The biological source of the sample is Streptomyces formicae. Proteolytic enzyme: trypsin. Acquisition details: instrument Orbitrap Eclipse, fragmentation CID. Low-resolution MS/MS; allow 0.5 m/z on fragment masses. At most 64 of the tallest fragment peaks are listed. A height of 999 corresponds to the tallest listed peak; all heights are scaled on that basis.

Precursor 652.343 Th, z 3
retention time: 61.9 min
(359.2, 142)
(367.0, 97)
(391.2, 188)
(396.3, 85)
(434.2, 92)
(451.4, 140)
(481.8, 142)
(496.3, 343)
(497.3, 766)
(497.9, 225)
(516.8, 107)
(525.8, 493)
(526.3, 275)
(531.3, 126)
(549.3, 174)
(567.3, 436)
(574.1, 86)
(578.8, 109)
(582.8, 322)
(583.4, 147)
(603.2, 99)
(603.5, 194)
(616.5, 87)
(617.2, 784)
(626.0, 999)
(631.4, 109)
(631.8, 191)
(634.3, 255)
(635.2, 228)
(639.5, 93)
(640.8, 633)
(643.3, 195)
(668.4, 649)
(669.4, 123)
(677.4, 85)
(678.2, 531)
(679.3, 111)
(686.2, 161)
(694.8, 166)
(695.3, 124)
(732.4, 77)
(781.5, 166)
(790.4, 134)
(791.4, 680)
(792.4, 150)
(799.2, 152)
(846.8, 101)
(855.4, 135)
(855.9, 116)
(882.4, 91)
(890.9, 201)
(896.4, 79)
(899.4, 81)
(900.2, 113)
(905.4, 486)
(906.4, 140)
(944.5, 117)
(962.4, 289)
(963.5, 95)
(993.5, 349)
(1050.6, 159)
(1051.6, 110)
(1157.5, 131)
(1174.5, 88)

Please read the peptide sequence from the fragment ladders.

Converting the precursor at m/z 652.343 (3+) to neutral mass gives 1954.007 Da.

The y-ion series, read from the C-terminus, with a start of 19.018 (water plus a proton):
y ion 359.2: +340.2 = a stretch that the mass alone does not identify
y ion 496.3: +137.1 = H
y ion 567.3: +71.0 = A
y ion 668.4: +101.1 = T
y ion 781.5: +113.1 = L/I
y ion 896.4: +114.9 = D
y ion 993.5: +97.1 = P
y ion 1050.6: +57.1 = G
Final y -> MH+: 904.4 = a stretch that the mass alone does not identify

Here is the b series, read from the N-terminus and starting from a proton (1.007):
b1 434.2: +433.2 = E with the terminal +304.21
b2 549.3: +115.1 = D
b3 678.2: +128.9 = E
b4 791.4: +113.2 = L/I
b5 905.4: +114.0 = N
b6 962.4: +57.0 = G
b8 1174.5: +212.1 = maybe D + P, or L/I + V; order not shown

The steps fix (tmtpro)-EDELNGPDLTAH[340.2], where a mass stands for residues that they leave open. Any L could be I.

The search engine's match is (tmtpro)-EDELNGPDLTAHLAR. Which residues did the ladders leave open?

LAR accounts for the 340.2 gap (calc. 340.222).
Calculated mass 1954.008 Da; observed 1954.007 Da.

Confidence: firm, 99%
Ions assigned: 359.2 (y3) | 496.3 (y4) | 567.3 (y5) | 668.4 (y6) | 781.5 (y7) | 391.2 (y7++) | 896.4 (y8) | 993.5 (y9) | 497.3 (y9++) | 1050.6 (y10) | 525.8 (y10++) | 582.8 (y11++) | 639.5 (y12++) | 434.2 (b1) | 549.3 (b2) | 678.2 (b3) | 791.4 (b4) | 905.4 (b5) | 962.4 (b6) | 1174.5 (b8) | 799.2 (b12++) | 855.4 (b13++) | 890.9 (b14++) | 944.5 (b6-H2O) | 578.8 (b8-H2O++) | 694.8 (b10++ or y13-H2O++) | 669.4 (y6 M+1) | 679.3 (b3 M+1) | 792.4 (b4 M+1) | 906.4 (b5 M+1) | 963.5 (b6 M+1) | 1051.6 (y10 M+1)